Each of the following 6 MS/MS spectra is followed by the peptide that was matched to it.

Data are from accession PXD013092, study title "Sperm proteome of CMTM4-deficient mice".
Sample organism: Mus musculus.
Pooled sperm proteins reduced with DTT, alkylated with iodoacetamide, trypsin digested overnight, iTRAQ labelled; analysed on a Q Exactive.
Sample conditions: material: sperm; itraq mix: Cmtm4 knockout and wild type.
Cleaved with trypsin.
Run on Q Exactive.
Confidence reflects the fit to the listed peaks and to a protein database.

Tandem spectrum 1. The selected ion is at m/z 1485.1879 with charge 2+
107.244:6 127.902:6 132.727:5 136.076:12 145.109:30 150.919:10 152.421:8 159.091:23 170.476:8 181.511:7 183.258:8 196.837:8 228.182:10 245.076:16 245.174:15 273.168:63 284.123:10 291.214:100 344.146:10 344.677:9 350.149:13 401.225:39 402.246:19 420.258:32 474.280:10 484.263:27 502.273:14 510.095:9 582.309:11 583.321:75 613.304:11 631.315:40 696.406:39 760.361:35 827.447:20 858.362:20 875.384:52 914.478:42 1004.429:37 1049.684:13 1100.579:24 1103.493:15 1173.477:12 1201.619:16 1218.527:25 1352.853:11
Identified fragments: 291.214 -> y1 +K[iTRAQ4plex], 420.258 -> y2 +E, 583.321 -> y3 +Y, 696.406 -> y4 +L, 827.447 -> y5 +M, 914.478 -> y6 +S, 1100.579 -> y8 +SV, 1201.619 -> y9 +T, 273.168 -> b1 +[iTRAQ4plex]-Q, 401.225 -> b2 +Q, 502.273 -> b3 +T, 631.315 -> b4 +E, 760.361 -> b5 +E, 875.384 -> b6 +D, 1004.429 -> b7 +E, 1103.493 -> b8 +V, 1218.527 -> b9 +D, 402.246 -> y2-H2O, 484.263 -> b3-H2O, 613.304 -> b4-H2O, 858.362 -> b6-NH3, 245.174 -> a1, 474.280 -> a3, 245.076 -> int(ED), 344.146 -> int(DEV), 350.149 -> int(YW), 136.076 -> imm(Y), 159.091 -> imm(W), 145.109 -> tag ion
Interpretation: [iTRAQ4plex]-QQTEEDEVDEAYWTSVSMLYEK[iTRAQ4plex] picked at isotope +1
Est. probability: 0.99
Runners-up: n/a
Monoisotopic mass: 2967.3575 Da | Backbone bonds with an ion: 17 of 21 | Protein's organism: Mus musculus | Order taken from the database: E10-W13, S15-V16

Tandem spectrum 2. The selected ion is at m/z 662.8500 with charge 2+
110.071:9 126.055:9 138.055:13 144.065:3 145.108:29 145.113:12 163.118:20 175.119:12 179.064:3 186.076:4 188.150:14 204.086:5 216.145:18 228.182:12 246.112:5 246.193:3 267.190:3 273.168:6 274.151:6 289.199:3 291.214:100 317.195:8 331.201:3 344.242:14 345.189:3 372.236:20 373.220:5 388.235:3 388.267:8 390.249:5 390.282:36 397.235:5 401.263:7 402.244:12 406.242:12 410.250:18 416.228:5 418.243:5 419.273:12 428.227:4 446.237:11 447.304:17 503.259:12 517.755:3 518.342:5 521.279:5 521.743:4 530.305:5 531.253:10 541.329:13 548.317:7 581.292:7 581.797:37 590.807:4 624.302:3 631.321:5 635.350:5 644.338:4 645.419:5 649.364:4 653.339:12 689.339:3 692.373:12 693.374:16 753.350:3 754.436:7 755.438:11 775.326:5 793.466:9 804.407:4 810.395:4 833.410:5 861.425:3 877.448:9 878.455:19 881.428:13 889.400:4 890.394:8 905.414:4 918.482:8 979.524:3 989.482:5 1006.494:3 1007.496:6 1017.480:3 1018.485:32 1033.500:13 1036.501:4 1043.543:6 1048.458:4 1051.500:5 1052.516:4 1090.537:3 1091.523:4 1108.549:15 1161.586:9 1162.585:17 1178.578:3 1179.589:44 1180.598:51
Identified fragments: 291.214 -> y1 +K[iTRAQ4plex], 419.273 -> y2 +Q, 548.317 -> y3 +E, 635.350 -> y4 +S, 692.373 -> y5 +G, 877.448 -> y7 +GQ, 1006.494 -> y8 +E, 216.145 -> b1 +[iTRAQ4plex]-A, 317.195 -> b2 +T, 446.237 -> b3 +E, 503.259 -> b4 +G, 631.321 -> b5 +Q, 401.263 -> y2-H2O, 402.244 -> y2-NH3, 530.305 -> y3-H2O, 428.227 -> b3-H2O, 188.150 -> a1, 289.199 -> a2, 418.243 -> a3, 653.339 -> precursor-NH3(2+), 145.108 -> tag ion, 693.374 -> y5 M+1, 878.455 -> y7 M+1, 1007.496 -> y8 M+1
Interpretation: [iTRAQ4plex]-ATEGQGSEQK[iTRAQ4plex] picked at isotope +2
Est. probability: 0.90
Runners-up: n/a
Monoisotopic mass: 1321.6717 Da | Backbone bonds with an ion: 9 of 9 | Protein's organism: Bos taurus | Order taken from the database: none

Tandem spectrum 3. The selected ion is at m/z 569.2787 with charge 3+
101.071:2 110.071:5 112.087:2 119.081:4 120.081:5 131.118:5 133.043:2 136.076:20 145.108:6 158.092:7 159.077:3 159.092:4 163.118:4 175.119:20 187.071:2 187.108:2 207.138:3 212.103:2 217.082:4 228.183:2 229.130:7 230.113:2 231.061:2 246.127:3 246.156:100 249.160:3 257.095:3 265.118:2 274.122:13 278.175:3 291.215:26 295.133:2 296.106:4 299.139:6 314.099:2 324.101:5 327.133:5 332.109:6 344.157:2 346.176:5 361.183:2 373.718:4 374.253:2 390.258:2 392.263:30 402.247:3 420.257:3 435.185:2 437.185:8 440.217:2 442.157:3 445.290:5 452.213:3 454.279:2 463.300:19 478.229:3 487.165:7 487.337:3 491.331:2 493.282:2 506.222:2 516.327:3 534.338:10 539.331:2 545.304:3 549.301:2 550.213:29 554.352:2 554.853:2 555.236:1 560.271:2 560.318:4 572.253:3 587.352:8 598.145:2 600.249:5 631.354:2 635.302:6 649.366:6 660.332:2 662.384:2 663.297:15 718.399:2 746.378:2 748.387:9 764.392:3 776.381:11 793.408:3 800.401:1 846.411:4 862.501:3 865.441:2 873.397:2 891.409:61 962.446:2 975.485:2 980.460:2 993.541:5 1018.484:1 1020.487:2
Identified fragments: 291.215 -> y1 +K[iTRAQ4plex], 392.263 -> y2 +T, 463.300 -> y3 +A, 534.338 -> y4 +A, 649.366 -> y5 +D, 764.392 -> y6 +D, 865.441 -> y7 +T, 274.122 -> b2 +LC[Carbamidomethyl], 437.185 -> b3 +Y, 600.249 -> b4 +Y, 374.253 -> y2-H2O, 445.290 -> y3-H2O, 516.327 -> y4-H2O, 631.354 -> y5-H2O, 746.378 -> y6-H2O, 975.485 -> y9-H2O, 246.127 -> a2, 572.253 -> a4, 212.103 -> int(GAT-H2O), 230.113 -> int(GAT), 314.099 -> int(TDD-H2O), 332.109 -> int(TDD), 440.217 -> int(YYI), 487.165 -> int(C[Carbamidomethyl]YY), 133.043 -> imm(C(cam)), 136.076 -> imm(Y), 145.108 -> tag ion
Interpretation: LC[Carbamidomethyl]YYIGATDDAATK[iTRAQ4plex]
Est. probability: 0.99
Runners-up: n/a
Monoisotopic mass: 1704.8151 Da | Backbone bonds with an ion: 10 of 13 | Protein's organism: Mus musculus | Order taken from the database: L1-C2, I5-A7

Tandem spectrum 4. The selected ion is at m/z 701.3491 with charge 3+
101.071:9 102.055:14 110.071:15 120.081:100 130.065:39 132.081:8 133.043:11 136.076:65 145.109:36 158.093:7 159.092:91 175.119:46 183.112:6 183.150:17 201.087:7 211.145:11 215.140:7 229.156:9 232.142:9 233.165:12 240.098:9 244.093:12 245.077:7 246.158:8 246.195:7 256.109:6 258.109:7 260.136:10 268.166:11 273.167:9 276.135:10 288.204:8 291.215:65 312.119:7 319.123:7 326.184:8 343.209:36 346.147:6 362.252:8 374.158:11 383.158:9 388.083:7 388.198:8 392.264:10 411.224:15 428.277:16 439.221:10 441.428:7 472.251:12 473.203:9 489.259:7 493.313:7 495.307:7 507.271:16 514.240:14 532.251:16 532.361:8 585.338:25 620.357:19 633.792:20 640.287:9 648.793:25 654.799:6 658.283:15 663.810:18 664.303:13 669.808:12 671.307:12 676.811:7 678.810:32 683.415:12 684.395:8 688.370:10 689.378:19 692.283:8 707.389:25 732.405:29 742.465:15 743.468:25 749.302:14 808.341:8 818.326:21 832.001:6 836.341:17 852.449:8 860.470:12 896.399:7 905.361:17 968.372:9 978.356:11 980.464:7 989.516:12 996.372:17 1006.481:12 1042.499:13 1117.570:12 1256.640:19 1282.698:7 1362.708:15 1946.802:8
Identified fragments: 175.119 -> y1 +R, 246.158 -> y2 +A, 343.209 -> y3 +P, 472.251 -> y4 +E, 585.338 -> y5 +L, 732.405 -> y6 +F, 860.470 -> y7 +Q, 989.516 -> y8 +E, 1117.570 -> y10 +GA, 273.167 -> b1 +[iTRAQ4plex]-Q, 507.271 -> b3 +SF, 620.357 -> b4 +L, 707.389 -> b5 +S, 1042.499 -> b8 +YN[Deamidated]G, 158.093 -> y1-NH3, 326.184 -> y3-NH3, 489.259 -> b3-H2O, 689.378 -> b5-H2O, 852.449 -> b6-H2O, 240.098 -> int(GAE-H2O), 244.093 -> int(N[Deamidated]GA), 258.109 -> int(GAE), 411.224 -> int(LEPA), 101.071 -> imm(Q), 102.055 -> imm(E), 120.081 -> imm(F), 136.076 -> imm(Y), 145.109 -> tag ion
Interpretation: [iTRAQ4plex]-QSFLSYN[Deamidated]GAEQFLEPAR
Est. probability: 0.90
Runners-up: n/a
Monoisotopic mass: 2101.0238 Da | Backbone bonds with an ion: 14 of 16 | Protein's organism: Mus musculus | Order taken from the database: S2-F3, Y6-N7

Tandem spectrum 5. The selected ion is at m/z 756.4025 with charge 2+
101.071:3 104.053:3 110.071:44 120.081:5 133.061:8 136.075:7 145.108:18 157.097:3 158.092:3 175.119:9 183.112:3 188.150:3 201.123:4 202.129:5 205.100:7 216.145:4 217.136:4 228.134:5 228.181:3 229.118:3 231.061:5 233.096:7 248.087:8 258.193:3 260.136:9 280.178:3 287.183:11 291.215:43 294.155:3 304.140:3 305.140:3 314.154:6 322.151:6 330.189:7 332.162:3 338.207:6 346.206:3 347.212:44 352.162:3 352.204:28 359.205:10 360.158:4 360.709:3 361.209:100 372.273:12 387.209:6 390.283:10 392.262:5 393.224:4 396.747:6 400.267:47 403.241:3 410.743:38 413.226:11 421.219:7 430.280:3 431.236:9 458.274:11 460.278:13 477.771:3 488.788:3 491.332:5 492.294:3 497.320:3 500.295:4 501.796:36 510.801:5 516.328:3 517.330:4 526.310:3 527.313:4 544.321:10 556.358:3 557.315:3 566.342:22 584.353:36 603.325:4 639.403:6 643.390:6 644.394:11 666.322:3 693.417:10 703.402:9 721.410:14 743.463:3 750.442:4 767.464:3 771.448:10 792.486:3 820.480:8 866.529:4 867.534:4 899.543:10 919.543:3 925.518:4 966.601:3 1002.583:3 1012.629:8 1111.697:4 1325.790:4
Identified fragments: 133.061 -> y1 +N, 248.087 -> y2 +D, 216.145 -> b1 +[iTRAQ4plex]-A, 287.183 -> b2 +A, 400.267 -> b3 +L, 497.320 -> b4 +P, 584.353 -> b5 +S, 721.410 -> b6 +H, 361.209 -> b6(2+), 820.480 -> b7 +V, 410.743 -> b7(2+), 919.543 -> b8 +V, 460.278 -> b8(2+), 510.801 -> b9(2+) +T, 231.061 -> y2-NH3, 566.342 -> b5-H2O, 703.402 -> b6-H2O, 352.204 -> b6-H2O(2+), 1002.583 -> b9-H2O, 501.796 -> b9-H2O(2+), 188.150 -> a1, 372.273 -> a3, 556.358 -> a5, 693.417 -> a6, 792.486 -> a7, 183.112 -> int(VT-H2O), 201.123 -> int(VT), 205.100 -> int(TM-CO), 229.118 -> int(LD), 233.096 -> int(TM), 304.140 -> int(PSH-H2O), 314.154 -> int(VTM-H2O), 322.151 -> int(PSH), 332.162 -> int(VTM), 360.158 -> int(MLD), 421.219 -> int(PSHV), 104.053 -> imm(M), 110.071 -> imm(H), 145.108 -> tag ion
Interpretation: [iTRAQ4plex]-AALPSHVVTMLDN
Est. probability: 0.99
Runners-up: n/a
Monoisotopic mass: 1510.7935 Da | Backbone bonds with an ion: 11 of 12 | Order taken from the database: M10-L11

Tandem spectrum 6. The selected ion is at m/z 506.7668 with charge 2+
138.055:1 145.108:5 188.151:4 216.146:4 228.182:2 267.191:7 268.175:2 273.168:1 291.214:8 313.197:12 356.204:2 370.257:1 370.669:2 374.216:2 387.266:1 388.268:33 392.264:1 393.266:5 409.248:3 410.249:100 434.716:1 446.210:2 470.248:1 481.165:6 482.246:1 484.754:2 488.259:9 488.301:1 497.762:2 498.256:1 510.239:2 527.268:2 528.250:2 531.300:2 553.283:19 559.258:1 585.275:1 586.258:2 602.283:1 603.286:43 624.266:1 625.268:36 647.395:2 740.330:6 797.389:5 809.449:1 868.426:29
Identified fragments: 291.214 -> y1 +K[iTRAQ4plex], 388.268 -> y2 +P, 797.389 -> y6, 216.146 -> b1 +[iTRAQ4plex]-A, 273.168 -> b2 +G, 374.216 -> b3 +T, 488.259 -> b4 +N, 625.268 -> b5 +D[Cation:Na], 370.257 -> y2-H2O, 356.204 -> b3-H2O, 470.248 -> b4-H2O, 188.151 -> a1, 497.762 -> precursor-H2O(2+), 498.256 -> precursor-NH3(2+), 145.108 -> tag ion
Interpretation: [iTRAQ4plex]-AGTNDPK[iTRAQ4plex] + a sodium ion in place of a proton (+21.982 Da) (site open)
Est. probability: 0.90
Runners-up: n/a
Protein's organism: Mus musculus